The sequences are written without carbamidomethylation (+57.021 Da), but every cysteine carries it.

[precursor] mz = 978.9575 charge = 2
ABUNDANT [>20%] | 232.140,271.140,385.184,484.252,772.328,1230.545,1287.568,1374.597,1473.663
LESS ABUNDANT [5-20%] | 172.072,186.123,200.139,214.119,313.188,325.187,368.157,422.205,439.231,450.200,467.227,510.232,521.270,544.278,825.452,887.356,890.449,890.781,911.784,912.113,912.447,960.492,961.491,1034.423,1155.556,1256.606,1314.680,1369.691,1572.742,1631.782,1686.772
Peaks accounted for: y2 +GR at 232.140 | y4 +YD at 510.232 | y6 +FD at 772.328 | y7 +D at 887.356 | y8 +F at 1034.423 | y10 +PV at 1230.545 | y11 +G at 1287.568 | y12 +S at 1374.597 | y13 +V at 1473.663 | y14 +V at 1572.742 | y15 +N at 1686.772 | b2 +NG at 172.072 | b3 +V at 271.140 | b4 +N at 385.184 | b5 +V at 484.252 | b4-NH3 at 368.157 | b5-NH3 at 467.227 | internal VN-CO at 186.123 | internal VN at 214.119 | internal VNV at 313.188
Plausible peptides:
* NGVNVVSGPVFDFDYDGR (confidence 0.99)
PTMs: none; Calculated monoisotopic mass: 1955.9014 Da; Mass error: -0.5 ppm; Cleavages seen: 12 of 17; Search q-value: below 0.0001; Organism: Homo sapiens

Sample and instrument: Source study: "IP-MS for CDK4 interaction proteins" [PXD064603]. Species sampled: Homo sapiens. Sample conditions: strain: HEK-293T; material: cells; genotype: Flag empty vector; treatment: anti-Flag immunoprecipitation; time: 48 h after transfection; extract: Flag M2-agarose pull-down, SDS-PAGE. Cleavage enzyme: trypsin. The instrument in this experiment was Orbitrap Fusion Lumos; ions were fragmented by HCD.